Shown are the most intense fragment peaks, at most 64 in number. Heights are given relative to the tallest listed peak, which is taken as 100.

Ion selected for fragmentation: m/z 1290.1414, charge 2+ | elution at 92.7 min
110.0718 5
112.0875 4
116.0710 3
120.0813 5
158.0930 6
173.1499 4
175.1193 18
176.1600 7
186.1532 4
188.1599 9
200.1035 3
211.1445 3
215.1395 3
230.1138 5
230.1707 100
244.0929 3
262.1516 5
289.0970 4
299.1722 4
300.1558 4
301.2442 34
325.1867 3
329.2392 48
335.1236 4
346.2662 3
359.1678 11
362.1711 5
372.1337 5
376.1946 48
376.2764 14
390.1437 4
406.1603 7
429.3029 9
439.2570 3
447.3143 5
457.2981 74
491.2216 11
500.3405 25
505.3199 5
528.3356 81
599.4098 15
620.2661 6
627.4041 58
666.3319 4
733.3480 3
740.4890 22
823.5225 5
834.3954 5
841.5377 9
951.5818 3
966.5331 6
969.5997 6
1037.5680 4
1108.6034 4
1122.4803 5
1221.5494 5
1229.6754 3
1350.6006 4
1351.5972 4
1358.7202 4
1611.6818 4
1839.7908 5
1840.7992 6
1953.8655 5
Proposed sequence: [TMT6plex]-VQAVITQMEEVC[Carbamidomethyl]QTIEDNSR
Match confidence: secure
Molecular formula: C103[13C]4H180N29[15N]O39S2
Share of listed intensity explained: 85%
Backbone bonds with an ion: 17 of 19
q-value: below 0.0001
Protein match: Tripartite motif-containing protein 54 (Trim54, Q9ERP3)
Location: 188-207
Taxon: Mus musculus
Order taken from the database: M8-E9, C12-Q13
Assignments: Imm-R-NH3 at 112.0875 | y(1)-NH3 at 158.0930 | y(1) at 175.1193 | internal QA at 200.1035 | internal IT at 215.1395 | internal TQ at 230.1138 | tag ion at 230.1707 | y(2) at 262.1516 | internal C[Carbamidomethyl]Q at 289.0970 | internal QAV at 299.1722 | a(1) at 301.2442 | b(1) at 329.2392 | y(3)-NH3 at 359.1678 | internal C[Carbamidomethyl]QT-H2O at 372.1337 | y(3) at 376.1946 | internal C[Carbamidomethyl]QT at 390.1437 | a(2) at 429.3029 | b(2) at 457.2981 | y(4) at 491.2216 | a(3) at 500.3405 | b(3) at 528.3356 | a(4) at 599.4098 | y(5) at 620.2661 | b(4) at 627.4041 | y(6) at 733.3480 | b(5) at 740.4890 | b(6)-H2O at 823.5225 | y(7) at 834.3954 | b(6) at 841.5377 | b(7)-H2O at 951.5818 | b(7) at 969.5997 | y(9) at 1122.4803 | y(10) at 1221.5494 | b(9) at 1229.6754 | y(11) at 1350.6006 | y(11) iso1 at 1351.5972 | b(10) at 1358.7202 | y(15) at 1839.7908 | y(15) iso1 at 1840.7992

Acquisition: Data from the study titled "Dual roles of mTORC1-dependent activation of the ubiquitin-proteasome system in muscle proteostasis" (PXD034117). Organism: Mus musculus. Recorded for this sample: material: skeletal muscle. The proteins underwent trypsin digestion. Mass spectrometer used: Q Exactive HF.